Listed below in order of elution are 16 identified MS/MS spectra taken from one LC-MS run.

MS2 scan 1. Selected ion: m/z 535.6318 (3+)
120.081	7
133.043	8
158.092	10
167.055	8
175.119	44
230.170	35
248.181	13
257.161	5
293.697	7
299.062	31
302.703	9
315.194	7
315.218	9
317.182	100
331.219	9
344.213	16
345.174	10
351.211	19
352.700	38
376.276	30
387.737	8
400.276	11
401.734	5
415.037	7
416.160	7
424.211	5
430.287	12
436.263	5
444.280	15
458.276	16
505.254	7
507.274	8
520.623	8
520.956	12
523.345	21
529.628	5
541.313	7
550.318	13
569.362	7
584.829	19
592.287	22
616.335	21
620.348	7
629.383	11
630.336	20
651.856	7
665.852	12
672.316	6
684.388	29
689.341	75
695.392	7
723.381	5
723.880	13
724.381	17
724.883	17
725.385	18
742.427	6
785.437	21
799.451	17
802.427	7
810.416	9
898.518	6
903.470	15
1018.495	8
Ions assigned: 133.043 is immonium C(cam); 158.092 is y1-NH3+; 175.119 is y1+; 230.170 is tag ion; 257.161 is y2-NH3+; 293.697 is b3++; 331.219 is b1+; 345.174 is y6++; 351.211 is b4++; 401.734 is b5++; 416.160 is int(PSC(cam)A); 430.287 is b2+; 458.276 is b6++; 505.254 is y4+; 529.628 is parent-NH3+++; 541.313 is b8-H2O++; 550.318 is b8++; 569.362 is b3-NH3+; 592.287 is y5+; 630.336 is b9++; 665.852 is b10++; 672.316 is y6-NH3+; 684.388 is b4-NH3+; 689.341 is y6+; 785.437 is b5-NH3+; 802.427 is y7+; 898.518 is b6-NH3+; 903.470 is y8+; 1018.495 is y9+
Likeliest peptide: (tmt)-TVRDTLPSC(cam)AVR at M+1 (very high)
Cleavages seen: 11 of 11
From protein: N-acetylmuramoyl-L-alanine amidase (PGLYRP2, Q96PD5)
Precursor neutral mass: 1603.874 Da (M+1 peak)

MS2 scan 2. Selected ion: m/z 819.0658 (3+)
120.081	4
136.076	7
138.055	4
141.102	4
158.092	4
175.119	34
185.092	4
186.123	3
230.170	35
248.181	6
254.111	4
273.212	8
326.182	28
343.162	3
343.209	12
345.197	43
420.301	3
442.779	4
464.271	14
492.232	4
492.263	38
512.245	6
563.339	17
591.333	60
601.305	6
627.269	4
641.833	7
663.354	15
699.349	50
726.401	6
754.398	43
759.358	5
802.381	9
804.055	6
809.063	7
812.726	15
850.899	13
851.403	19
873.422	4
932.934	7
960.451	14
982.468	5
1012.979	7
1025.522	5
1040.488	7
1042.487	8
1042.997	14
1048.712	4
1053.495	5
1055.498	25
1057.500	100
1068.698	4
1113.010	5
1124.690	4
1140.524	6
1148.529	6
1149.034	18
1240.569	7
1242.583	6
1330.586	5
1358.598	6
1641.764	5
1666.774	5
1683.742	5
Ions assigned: 120.081 is immonium F; 136.076 is immonium Y; 158.092 is y1-NH3+; 175.119 is y1+; 185.092 is int(PS); 230.170 is tag ion; 326.182 is y3-NH3+; 343.162 is int(PSAS); 343.209 is y3+; 345.197 is b1+; 464.271 is a2+; 492.263 is b2+; 563.339 is a3+; 591.333 is b3+; 601.305 is y7+; 641.833 is b9++; 699.349 is b10++; 726.401 is a4+; 754.398 is b4+; 802.381 is y9+; 812.726 is parent-H2O+++; 850.899 is y18++; 851.403 is y18++ M+1; 873.422 is y10+; 960.451 is y11+; 1012.979 is b18++; 1025.522 is b7+; 1055.498 is y21++; 1057.500 is y12+
Likeliest peptide: (tmt)-DFVYPSSTRDPSASNGGGSPAR at M+1 (very high)
Cleavages seen: 14 of 21
From protein: Vinexin (SORBS3, O60504)
Precursor neutral mass: 2454.176 Da (M+1 peak)

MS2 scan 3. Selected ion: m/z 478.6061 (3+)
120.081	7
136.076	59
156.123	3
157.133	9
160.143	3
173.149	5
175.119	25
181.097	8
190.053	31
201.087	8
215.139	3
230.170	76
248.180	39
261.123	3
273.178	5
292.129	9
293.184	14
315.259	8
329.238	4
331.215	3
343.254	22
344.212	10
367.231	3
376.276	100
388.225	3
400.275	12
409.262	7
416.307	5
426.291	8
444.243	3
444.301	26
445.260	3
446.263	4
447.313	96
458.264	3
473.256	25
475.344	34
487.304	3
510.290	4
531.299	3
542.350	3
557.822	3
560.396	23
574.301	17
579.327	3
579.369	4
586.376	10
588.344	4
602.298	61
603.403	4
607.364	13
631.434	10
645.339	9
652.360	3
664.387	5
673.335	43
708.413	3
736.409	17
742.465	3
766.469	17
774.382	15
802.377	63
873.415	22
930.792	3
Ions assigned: 201.087 is int(EA); 230.170 is tag ion; 344.212 is b1+; 376.276 is y1+; 445.260 is a2+; 447.313 is y2+; 473.256 is b2+; 560.396 is y3+; 574.301 is a3+; 602.298 is b3+; 631.434 is y4+; 645.339 is a4+; 673.335 is b4+; 742.465 is y5-H2O+; 774.382 is a5+; 802.377 is b5+; 873.415 is b6+
Likeliest peptide: (tmt)-NEEAEALAK(tmt) at M+1 (very high)
Cleavages seen: 8 of 8
From protein: Ras-related protein Rab-23 (RAB23, Q9ULC3)
Precursor neutral mass: 1432.796 Da (M+1 peak)

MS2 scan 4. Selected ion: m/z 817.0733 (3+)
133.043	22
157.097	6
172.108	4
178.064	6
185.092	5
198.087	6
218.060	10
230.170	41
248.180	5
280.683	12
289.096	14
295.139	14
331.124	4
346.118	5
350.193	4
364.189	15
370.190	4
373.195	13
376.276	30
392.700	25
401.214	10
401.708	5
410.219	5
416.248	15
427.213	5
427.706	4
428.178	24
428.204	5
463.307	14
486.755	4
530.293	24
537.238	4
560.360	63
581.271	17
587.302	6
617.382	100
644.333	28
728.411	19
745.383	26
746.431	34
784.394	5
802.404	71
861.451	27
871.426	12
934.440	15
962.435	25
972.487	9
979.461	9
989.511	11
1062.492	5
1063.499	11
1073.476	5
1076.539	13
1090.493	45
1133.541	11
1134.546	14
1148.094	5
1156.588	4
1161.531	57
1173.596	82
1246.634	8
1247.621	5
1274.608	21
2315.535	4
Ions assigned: 133.043 is immonium C(cam); 157.097 is int(PS-CO); 185.092 is int(PS); 218.060 is int(GC(cam)); 230.170 is tag ion; 280.683 is y3++; 289.096 is int(C(cam)Q); 331.124 is int(SQD); 346.118 is int(GC(cam)Q); 376.276 is y1+; 416.248 is b1+; 428.178 is int(PSQD); 463.307 is y2+; 530.293 is b2+; 560.360 is y3+; 587.302 is y9++; 617.382 is y4+; 644.333 is b3+; 728.411 is y5-H2O+; 745.383 is b4+; 746.431 is y5+; 784.394 is b5-H2O+; 802.404 is b5+; 861.451 is y6+; 934.440 is a6+; 962.435 is b6+; 972.487 is y7-NH3+; 989.511 is y7+; 1062.492 is a7+; 1063.499 is a7+ M+1; 1073.476 is b7-NH3+; 1076.539 is y8+; 1090.493 is b7+; 1133.541 is a8+; 1134.546 is a8+ M+1; 1161.531 is b8+; 1173.596 is y9+; 1274.608 is b9+
Likeliest peptide: (tmt)-WNNTGC(cam)QALPSQDEGPSK(tmt) at M+2 (very high)
Cleavages seen: 17 of 17
From protein: Polymeric immunoglobulin receptor (PIGR, P01833)
Precursor neutral mass: 2448.198 Da (M+2 peak)

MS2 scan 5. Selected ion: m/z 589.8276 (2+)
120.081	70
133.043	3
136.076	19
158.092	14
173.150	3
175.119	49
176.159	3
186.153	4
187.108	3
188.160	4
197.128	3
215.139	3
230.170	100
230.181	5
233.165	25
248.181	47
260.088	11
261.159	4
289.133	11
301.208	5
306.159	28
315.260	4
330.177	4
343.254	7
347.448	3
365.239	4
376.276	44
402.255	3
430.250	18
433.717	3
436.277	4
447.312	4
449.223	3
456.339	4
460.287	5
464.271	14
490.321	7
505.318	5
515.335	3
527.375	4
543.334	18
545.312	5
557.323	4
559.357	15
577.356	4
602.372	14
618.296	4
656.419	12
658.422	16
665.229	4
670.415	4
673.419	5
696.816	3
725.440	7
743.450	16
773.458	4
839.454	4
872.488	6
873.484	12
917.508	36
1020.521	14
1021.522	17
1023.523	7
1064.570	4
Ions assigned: 158.092 is y1-NH3+; 175.119 is y1+; 230.170 is tag ion; 289.133 is y2-NH3+; 301.208 is b1+; 306.159 is y2+; 402.255 is a2+; 430.250 is b2+; 515.335 is a3+; 543.334 is b3+; 618.296 is y5-NH3+; 656.419 is b4+; 725.440 is b5-H2O+; 743.450 is b5+; 872.488 is b6+; 873.484 is b6+ M+1
Likeliest peptide: (tmt)-AEILSEMR at M+1 (very high)
Cleavages seen: 7 of 7
From protein: 2'-5'-oligoadenylate synthase 3 (OAS3, Q9Y6K5)
Precursor neutral mass: 1177.641 Da (M+1 peak)

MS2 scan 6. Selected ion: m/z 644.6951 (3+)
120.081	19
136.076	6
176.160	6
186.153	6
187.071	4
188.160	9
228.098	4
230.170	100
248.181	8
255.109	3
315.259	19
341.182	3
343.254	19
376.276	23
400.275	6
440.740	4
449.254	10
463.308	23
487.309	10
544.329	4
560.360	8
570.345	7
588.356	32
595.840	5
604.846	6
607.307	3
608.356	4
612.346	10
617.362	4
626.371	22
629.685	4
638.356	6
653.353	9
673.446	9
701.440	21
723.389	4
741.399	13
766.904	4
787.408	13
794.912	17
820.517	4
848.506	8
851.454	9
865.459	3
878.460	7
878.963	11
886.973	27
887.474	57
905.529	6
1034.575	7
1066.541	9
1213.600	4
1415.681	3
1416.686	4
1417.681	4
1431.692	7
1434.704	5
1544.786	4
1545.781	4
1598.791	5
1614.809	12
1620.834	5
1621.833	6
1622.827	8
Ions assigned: 120.081 is immonium F; 136.076 is immonium Y; 187.071 is int(GE); 230.170 is tag ion; 315.259 is a1+; 343.254 is b1+; 376.276 is y1+; 400.275 is b2+; 440.740 is y5-NH3++; 449.254 is y5++; 463.308 is y2+; 487.309 is b3+; 560.360 is a4+; 570.345 is b4-H2O+; 588.356 is b4+; 595.840 is b9++; 607.307 is y8-NH3++; 608.356 is y3-H2O+; 626.371 is y3+; 638.356 is parent-H2O+++; 653.353 is b10++; 673.446 is a5+; 701.440 is b5+; 723.389 is y4-H2O+; 741.399 is y4+; 794.912 is y12++; 820.517 is a6+; 848.506 is b6+; 905.529 is b7+; 1034.575 is b8+; 1066.541 is y7-NH3+; 1213.600 is y8-NH3+
Likeliest peptide: (tmt)-IGSTIFGERDYSK(tmt) at M+1 (very high)
Cleavages seen: 12 of 12
From protein: Pyridoxal phosphate homeostasis protein (PLPBP, O94903)
Precursor neutral mass: 1931.063 Da (M+1 peak)

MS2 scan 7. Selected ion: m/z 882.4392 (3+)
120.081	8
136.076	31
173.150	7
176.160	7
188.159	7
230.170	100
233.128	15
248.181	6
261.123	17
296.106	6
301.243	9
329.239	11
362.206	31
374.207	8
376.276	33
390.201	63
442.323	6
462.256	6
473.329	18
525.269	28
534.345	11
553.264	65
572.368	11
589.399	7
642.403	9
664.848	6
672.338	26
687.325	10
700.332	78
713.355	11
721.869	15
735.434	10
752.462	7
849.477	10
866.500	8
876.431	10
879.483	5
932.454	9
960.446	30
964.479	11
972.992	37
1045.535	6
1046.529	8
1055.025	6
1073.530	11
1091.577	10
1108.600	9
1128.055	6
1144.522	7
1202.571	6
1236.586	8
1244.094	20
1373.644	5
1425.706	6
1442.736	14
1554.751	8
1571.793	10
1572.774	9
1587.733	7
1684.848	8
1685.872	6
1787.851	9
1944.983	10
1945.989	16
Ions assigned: 120.081 is immonium F; 136.076 is immonium Y; 230.170 is tag ion; 233.128 is int(PY-CO); 261.123 is int(PY); 362.206 is a1+; 374.207 is int(PYL); 376.276 is y1+; 390.201 is b1+; 525.269 is a2+; 553.264 is b2+; 572.368 is y3-NH3+; 589.399 is y3+; 664.848 is y9++; 672.338 is a3+; 700.332 is b3+; 713.355 is y10-NH3++; 721.869 is y10++; 735.434 is y4-NH3+; 752.462 is y4+; 849.477 is y5-NH3+; 866.500 is y5+; 876.431 is parent-NH3+++; 932.454 is a5+; 960.446 is b5+; 964.479 is y14-NH3++; 972.992 is y14++; 1045.535 is a6+; 1046.529 is y15++; 1073.530 is b6+; 1091.577 is y7-NH3+; 1108.600 is y7+; 1128.055 is y16++; 1202.571 is b7+; 1373.644 is b9+; 1425.706 is y10-NH3+; 1442.736 is y10+; 1554.751 is y11-NH3+; 1571.793 is y11+; 1684.848 is y12+; 1944.983 is y14+; 1945.989 is y14+ M+1
Likeliest peptide: (tmt)-C(cam)YFPYLENGYNQNYGRK(tmt) at M+1 (very high)
Cleavages seen: 13 of 16
Precursor neutral mass: 2644.296 Da (M+1 peak)

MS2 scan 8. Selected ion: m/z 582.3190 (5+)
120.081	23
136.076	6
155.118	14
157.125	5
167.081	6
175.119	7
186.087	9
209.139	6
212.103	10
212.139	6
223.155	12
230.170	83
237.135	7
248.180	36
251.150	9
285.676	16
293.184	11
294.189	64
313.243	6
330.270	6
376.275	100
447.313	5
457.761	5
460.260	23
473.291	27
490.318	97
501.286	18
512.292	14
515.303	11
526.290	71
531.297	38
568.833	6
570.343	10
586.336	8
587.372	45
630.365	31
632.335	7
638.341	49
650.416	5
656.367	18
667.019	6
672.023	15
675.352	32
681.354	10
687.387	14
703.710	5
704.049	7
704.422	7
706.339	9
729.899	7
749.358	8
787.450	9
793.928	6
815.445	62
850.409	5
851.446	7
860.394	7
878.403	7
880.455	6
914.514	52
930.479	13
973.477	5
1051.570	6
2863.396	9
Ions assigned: 120.081 is immonium F; 186.087 is int(GQ); 209.139 is int(VH-CO); 212.103 is int(PN); 223.155 is int(HI-CO); 230.170 is tag ion; 237.135 is int(VH); 251.150 is int(HI); 285.676 is y3-NH3++; 294.189 is y3++; 376.275 is y1+; 460.260 is b2+; 473.291 is y2-NH3+; 490.318 is y2+; 526.290 is b8++; 531.297 is b3+; 570.343 is y3-NH3+; 587.372 is y3+; 630.365 is b4+; 656.367 is b10++; 687.387 is b5+; 729.899 is b11++; 787.450 is a6+; 793.928 is b12++; 815.445 is b6+; 851.446 is b13++; 914.514 is b7+; 1051.570 is b8+
Likeliest peptide: (tmt)-TEAVGQVHIFFQDGM(ox)VTLTPNK(tmt) at M+1 (high)
Cleavages seen: 14 of 21
From protein: IgGFc-binding protein (FCGBP, Q9Y6R7)
Precursor neutral mass: 2906.559 Da (M+1 peak)

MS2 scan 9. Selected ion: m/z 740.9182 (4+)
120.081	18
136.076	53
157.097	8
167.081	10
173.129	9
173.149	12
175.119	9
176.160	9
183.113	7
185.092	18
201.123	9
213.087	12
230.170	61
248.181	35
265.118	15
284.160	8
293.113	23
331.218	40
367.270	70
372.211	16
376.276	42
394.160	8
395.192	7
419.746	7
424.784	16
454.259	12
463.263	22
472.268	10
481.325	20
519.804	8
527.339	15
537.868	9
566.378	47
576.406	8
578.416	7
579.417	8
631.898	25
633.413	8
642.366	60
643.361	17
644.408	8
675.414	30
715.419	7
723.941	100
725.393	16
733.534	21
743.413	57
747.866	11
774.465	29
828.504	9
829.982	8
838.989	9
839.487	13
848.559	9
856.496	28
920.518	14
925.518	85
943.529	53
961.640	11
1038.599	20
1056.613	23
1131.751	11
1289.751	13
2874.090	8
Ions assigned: 136.076 is immonium Y; 230.170 is tag ion; 367.270 is y2++; 376.276 is y1+; 394.160 is int(YET); 424.784 is y3++; 481.325 is y4++; 527.339 is b3-CH4SO+; 537.868 is y5++; 566.378 is y6++; 631.898 is y7++; 642.366 is b4-CH4SO+; 675.414 is y8++; 723.941 is y9++; 733.534 is y2+; 743.413 is b5-CH4SO+; 774.465 is y10++; 829.982 is y11-H2O++; 838.989 is y11++; 839.487 is y11++ M+1; 848.559 is y3+; 856.496 is b6-CH4SO+; 920.518 is y12++; 943.529 is b7-CH4SO+; 961.640 is y4+; 1056.613 is b8-CH4SO+; 1131.751 is y6+
Likeliest peptide: (tmt)-M(ox)TLDTLSIYETPSMGLLDK(tmt)K(tmt) at M+1 (very high)
Cleavages seen: 12 of 19
From protein: Eukaryotic translation initiation factor 3 subunit B (EIF3B, P55884)
Precursor neutral mass: 2959.644 Da (M+1 peak)

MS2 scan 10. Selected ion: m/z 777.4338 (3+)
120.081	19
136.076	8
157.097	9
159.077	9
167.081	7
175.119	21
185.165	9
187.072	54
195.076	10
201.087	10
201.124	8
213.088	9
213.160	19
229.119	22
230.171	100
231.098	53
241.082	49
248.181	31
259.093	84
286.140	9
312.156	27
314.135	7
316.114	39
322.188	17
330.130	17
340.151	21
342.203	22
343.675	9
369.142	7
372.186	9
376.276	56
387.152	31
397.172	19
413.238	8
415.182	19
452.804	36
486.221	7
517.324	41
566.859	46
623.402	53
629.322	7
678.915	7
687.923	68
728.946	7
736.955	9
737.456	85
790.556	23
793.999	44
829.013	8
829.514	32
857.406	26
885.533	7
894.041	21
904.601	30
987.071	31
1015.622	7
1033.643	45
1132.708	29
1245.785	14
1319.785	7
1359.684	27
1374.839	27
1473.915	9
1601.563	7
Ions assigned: 157.097 is int(VG); 159.077 is int(GE-CO); 185.165 is int(IV-CO); 187.072 is int(GE); 201.087 is int(EA); 201.124 is int(EV-CO); 213.160 is int(IV); 229.119 is int(EV); 230.171 is tag ion; 231.098 is a2+; 241.082 is b2-H2O+; 259.093 is b2+; 286.140 is int(EVG); 316.114 is int(GEE); 330.130 is int(EEA); 340.151 is b3-H2O+; 342.203 is int(IVE); 376.276 is y1+; 387.152 is int(GEEA); 397.172 is b4-H2O+; 413.238 is int(EAIV); 415.182 is b4+; 452.804 is y4++; 517.324 is y5++; 566.859 is y6++; 623.402 is y7++; 678.915 is y8-H2O++; 687.923 is y8++; 728.946 is y9-NH3++; 737.456 is y9++; 790.556 is y3+; 793.999 is y10++; 829.514 is y11++; 885.533 is y12-NH3++; 894.041 is y12++; 904.601 is y4+; 987.071 is y14++; 1015.622 is y5-H2O+; 1033.643 is y5+; 1132.708 is y6+; 1245.785 is y7+; 1374.839 is y8+; 1473.915 is y9+
Likeliest peptide: EEVGEEAIVELVENGK(tmt)K(tmt) (very high)
Cleavages seen: 14 of 16
From protein: Myosin-9 (MYH9, P35579)
Precursor neutral mass: 2329.280 Da

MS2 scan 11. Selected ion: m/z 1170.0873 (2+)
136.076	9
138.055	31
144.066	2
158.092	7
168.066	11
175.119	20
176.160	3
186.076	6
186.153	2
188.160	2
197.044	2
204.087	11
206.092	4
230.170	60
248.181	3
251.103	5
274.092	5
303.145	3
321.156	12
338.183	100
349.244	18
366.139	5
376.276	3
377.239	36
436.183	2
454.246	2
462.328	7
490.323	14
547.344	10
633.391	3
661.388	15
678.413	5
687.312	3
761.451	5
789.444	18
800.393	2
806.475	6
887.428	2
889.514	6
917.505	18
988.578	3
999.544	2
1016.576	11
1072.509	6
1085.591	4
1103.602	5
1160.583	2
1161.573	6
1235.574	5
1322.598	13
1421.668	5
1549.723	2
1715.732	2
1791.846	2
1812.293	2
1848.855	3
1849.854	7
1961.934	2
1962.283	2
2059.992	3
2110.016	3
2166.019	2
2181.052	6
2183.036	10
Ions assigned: 136.076 is immonium Y; 158.092 is y1-NH3+; 175.119 is y1+; 230.170 is tag ion; 251.103 is int(SY); 321.156 is y2-NH3+; 338.183 is y2+; 349.244 is a1+; 377.239 is b1+; 436.183 is y3-NH3+; 462.328 is a2+; 490.323 is b2+; 547.344 is b3+; 633.391 is a4+; 661.388 is b4+; 687.312 is y5+; 761.451 is a5+; 789.444 is b5+; 800.393 is y6+; 887.428 is y7+; 889.514 is a6+; 917.505 is b6+; 988.578 is a7+; 999.544 is b7-NH3+; 1016.576 is b7+; 1072.509 is y9+; 1085.591 is b8-H2O+; 1103.602 is b8+; 1160.583 is parent-H2O++; 1235.574 is y10+; 1322.598 is y11+; 1421.668 is y12+; 1549.723 is y13+; 1791.846 is y15+; 1848.855 is y16+; 1849.854 is y16+ M+1; 1961.934 is y17+
Likeliest peptide: (tmt)-FLGNQQVSYGQSLSFDYR at M+1 (very high)
Cleavages seen: 14 of 17
From protein: Laminin subunit gamma-2 (LAMC2, Q13753)
Precursor neutral mass: 2338.160 Da (M+1 peak)

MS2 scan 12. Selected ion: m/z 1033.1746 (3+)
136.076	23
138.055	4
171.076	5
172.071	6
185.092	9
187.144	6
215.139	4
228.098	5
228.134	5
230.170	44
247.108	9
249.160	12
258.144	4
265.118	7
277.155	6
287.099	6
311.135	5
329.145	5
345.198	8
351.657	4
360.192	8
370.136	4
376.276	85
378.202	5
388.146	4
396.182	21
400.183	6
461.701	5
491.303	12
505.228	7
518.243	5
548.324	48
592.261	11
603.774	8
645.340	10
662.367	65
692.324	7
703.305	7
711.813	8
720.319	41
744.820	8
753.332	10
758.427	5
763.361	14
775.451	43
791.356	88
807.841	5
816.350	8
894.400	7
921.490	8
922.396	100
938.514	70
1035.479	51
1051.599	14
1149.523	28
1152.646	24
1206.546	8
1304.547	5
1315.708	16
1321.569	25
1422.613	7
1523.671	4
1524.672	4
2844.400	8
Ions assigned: 136.076 is immonium Y; 172.071 is int(NG); 187.144 is int(TI-CO); 215.139 is int(TI); 228.134 is int(LN); 230.170 is tag ion; 247.108 is int(YT-H2O); 249.160 is int(LY-CO); 258.144 is int(SGL); 265.118 is int(YT); 277.155 is int(LY); 287.099 is int(NGD); 345.198 is b1+; 360.192 is int(LYT-H2O); 376.276 is y1+; 378.202 is int(LYT); 388.146 is int(NGDT); 400.183 is int(LNGD); 491.303 is y2+; 505.228 is b2+; 548.324 is y3+; 592.261 is b3+; 645.340 is y4-NH3+; 662.367 is y4+; 692.324 is a4+; 720.319 is b4+; 758.427 is y5-NH3+; 763.361 is a5+; 775.451 is y5+; 791.356 is b5+; 894.400 is a6+; 921.490 is y6-NH3+; 922.396 is b6+; 938.514 is y6+; 1035.479 is b7+; 1051.599 is y7+; 1149.523 is b8+; 1152.646 is y8+; 1206.546 is b9+; 1304.547 is b10-NH3+; 1315.708 is y9+; 1321.569 is b10+; 1422.613 is b11+; 1523.671 is b12+; 1524.672 is b12+ M+1
Likeliest peptide: (tmt)-DC(cam)SQAMLNGDTTSGLYTIYLNGDK(tmt) at M+2 (very high)
Cleavages seen: 21 of 23
From protein: Tenascin (TNC, P24821)
Precursor neutral mass: 3096.502 Da (M+2 peak)

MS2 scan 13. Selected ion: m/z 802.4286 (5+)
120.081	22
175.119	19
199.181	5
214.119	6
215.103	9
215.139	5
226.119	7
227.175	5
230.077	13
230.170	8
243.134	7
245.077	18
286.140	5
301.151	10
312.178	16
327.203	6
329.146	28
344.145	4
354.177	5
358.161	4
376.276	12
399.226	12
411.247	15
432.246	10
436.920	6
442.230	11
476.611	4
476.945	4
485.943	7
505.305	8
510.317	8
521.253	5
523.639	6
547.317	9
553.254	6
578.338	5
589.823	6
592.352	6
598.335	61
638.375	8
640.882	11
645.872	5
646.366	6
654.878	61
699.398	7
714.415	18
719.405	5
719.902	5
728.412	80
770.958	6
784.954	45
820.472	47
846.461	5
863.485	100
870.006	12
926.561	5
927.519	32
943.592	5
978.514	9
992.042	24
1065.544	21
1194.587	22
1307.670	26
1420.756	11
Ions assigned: 120.081 is immonium F; 175.119 is y1+; 214.119 is int(GGV); 230.077 is int(DGG); 230.170 is tag ion; 286.140 is int(AVD); 312.178 is y2+; 327.203 is int(QVV); 329.146 is int(VDGG); 344.145 is int(VDE); 354.177 is int(PQQ); 358.161 is int(DEI); 399.226 is int(LAVD); 411.247 is y3+; 432.246 is y7++; 510.317 is y4+; 638.375 is y5+; 846.461 is y7-NH3+; 863.485 is y7+; 926.561 is b6+; 978.514 is y8+; 1065.544 is y9+; 1194.587 is y10+; 1307.670 is y11+; 1420.756 is y12+
Likeliest peptide: (tmt)-RALLENM(ox)EGLFLAVDEIVDGGVILESDPQQVVHR at M+1 (high)
Cleavages seen: 12 of 33
From protein: Coatomer subunit zeta-1 (COPZ1, P61923)
Precursor neutral mass: 4007.107 Da (M+1 peak)

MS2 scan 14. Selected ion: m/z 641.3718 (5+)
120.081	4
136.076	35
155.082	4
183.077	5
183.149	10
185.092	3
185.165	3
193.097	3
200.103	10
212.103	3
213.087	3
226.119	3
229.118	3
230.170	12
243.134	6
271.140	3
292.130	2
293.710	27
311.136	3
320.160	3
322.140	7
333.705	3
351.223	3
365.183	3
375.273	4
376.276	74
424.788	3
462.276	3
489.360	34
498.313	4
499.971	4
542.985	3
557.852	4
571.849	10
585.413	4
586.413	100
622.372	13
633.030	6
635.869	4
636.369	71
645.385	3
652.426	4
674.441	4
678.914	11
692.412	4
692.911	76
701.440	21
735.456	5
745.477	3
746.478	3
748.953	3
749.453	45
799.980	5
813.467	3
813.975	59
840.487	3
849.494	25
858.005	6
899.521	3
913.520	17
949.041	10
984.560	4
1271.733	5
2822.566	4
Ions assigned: 120.081 is immonium F; 136.076 is immonium Y; 155.082 is int(PG); 185.092 is int(DP-CO); 200.103 is int(AQ); 213.087 is int(DP); 229.118 is int(ID); 230.170 is tag ion; 243.134 is int(EL); 271.140 is int(AQA); 293.710 is y3++; 320.160 is int(TAF); 322.140 is int(TGY); 351.223 is y4++; 376.276 is y1+; 489.360 is y2+; 498.313 is b8++; 571.849 is b9++; 586.413 is y3+; 636.369 is b10++; 692.911 is b11++; 701.440 is y4+; 749.453 is b12++; 813.975 is b13++; 840.487 is b14-H2O++; 849.494 is b14++; 913.520 is b15++; 949.041 is b16++; 984.560 is b17++; 1271.733 is b10+
Likeliest peptide: (tmt)-GIIRPGTAFELLEAQAATGYVIDPIK(tmt) at M+1 (very high)
Cleavages seen: 14 of 25
From protein: Plectin (PLEC, Q15149)
Precursor neutral mass: 3201.823 Da (M+1 peak)

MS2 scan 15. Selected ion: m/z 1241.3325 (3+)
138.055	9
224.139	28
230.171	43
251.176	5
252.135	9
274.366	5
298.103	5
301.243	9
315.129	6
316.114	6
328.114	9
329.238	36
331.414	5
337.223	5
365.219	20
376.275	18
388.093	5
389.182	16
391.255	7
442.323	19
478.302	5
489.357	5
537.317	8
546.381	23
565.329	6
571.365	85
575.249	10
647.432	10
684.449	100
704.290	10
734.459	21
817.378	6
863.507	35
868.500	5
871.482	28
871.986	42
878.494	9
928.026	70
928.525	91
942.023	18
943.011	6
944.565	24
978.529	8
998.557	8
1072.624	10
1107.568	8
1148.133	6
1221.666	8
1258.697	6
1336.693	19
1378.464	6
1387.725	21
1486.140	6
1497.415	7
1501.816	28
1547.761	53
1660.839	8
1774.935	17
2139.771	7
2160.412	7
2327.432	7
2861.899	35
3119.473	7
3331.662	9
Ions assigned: 230.171 is tag ion; 298.103 is int(GEE-H2O); 301.243 is a1+; 315.129 is int(QGE); 316.114 is int(GEE); 328.114 is int(PDD); 329.238 is b1+; 376.275 is y1+; 389.182 is int(PYQ); 442.323 is b2+; 489.357 is y2+; 546.381 is y3+; 571.365 is b3+; 575.249 is int(PYQGE); 647.432 is y4+; 684.449 is b4+; 704.290 is int(PYQGEE); 734.459 is y5+; 863.507 is y6+; 944.565 is b6+; 978.529 is y7+; 1072.624 is b7+; 1107.568 is y8+; 1258.697 is b9+; 1387.725 is b10+; 1547.761 is y12+; 1660.839 is y13+
Likeliest peptide: (tmt)-VLELPYQGEELSM(ox)VILLPDDIEDESTGLK(tmt) at M+2 (very high)
Cleavages seen: 18 of 28
From protein: Leukocyte elastase inhibitor (SERPINB1, P30740)
Precursor neutral mass: 3720.976 Da (M+2 peak)

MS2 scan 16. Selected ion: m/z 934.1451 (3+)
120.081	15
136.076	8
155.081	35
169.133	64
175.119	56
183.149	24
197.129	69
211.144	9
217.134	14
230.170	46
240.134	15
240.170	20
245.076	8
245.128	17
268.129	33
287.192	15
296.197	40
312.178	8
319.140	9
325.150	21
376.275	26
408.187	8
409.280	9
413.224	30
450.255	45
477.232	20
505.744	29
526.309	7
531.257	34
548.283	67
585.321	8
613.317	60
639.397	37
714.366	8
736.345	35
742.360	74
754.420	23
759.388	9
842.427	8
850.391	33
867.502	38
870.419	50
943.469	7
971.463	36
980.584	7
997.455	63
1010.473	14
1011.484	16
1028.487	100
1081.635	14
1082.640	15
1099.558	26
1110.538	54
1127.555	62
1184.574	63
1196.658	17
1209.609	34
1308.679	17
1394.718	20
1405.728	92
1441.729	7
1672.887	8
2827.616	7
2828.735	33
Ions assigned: 120.081 is immonium F; 136.076 is immonium Y; 155.081 is int(GP); 169.133 is int(PV-CO); 175.119 is y1+; 183.149 is int(PL-CO); 197.129 is int(PV); 211.144 is int(PL); 217.134 is int(PF-CO); 230.170 is tag ion; 245.128 is int(PF); 287.192 is b1+; 296.197 is int(PVV); 319.140 is int(FNG); 409.280 is int(LPVV); 450.255 is b2+; 531.257 is y4-NH3+; 548.283 is y4+; 585.321 is a3+; 613.317 is b3+; 714.366 is a4+; 736.345 is y6+; 742.360 is b4+; 842.427 is a5+; 850.391 is y7+; 870.419 is b5+; 943.469 is a6+; 971.463 is b6+; 997.455 is y8+; 1010.473 is b7-H2O+; 1011.484 is b7-H2O+ M+1; 1028.487 is b7+; 1099.558 is a8+; 1110.538 is y9+; 1127.555 is b8+; 1184.574 is b9+; 1209.609 is y10+; 1308.679 is y11+; 1394.718 is b11+; 1405.728 is y12+; 1672.887 is y15+
Likeliest peptide: (tmt)-GYYEQTGVGPLPVVLFNGMPFER at M+1 (high)
Cleavages seen: 18 of 22
From protein: UDP-glucose:glycoprotein glucosyltransferase 1 (UGGT1, Q9NYU2)
Precursor neutral mass: 2799.413 Da (M+1 peak)

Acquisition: The sample under study is from Homo sapiens. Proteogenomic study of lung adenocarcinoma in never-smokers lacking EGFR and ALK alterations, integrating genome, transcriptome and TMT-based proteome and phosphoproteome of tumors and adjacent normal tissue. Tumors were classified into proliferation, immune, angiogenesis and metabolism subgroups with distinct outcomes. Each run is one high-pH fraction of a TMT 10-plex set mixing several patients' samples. Digest: trypsin. MS/MS on Q Exactive, fragmentation by HCD.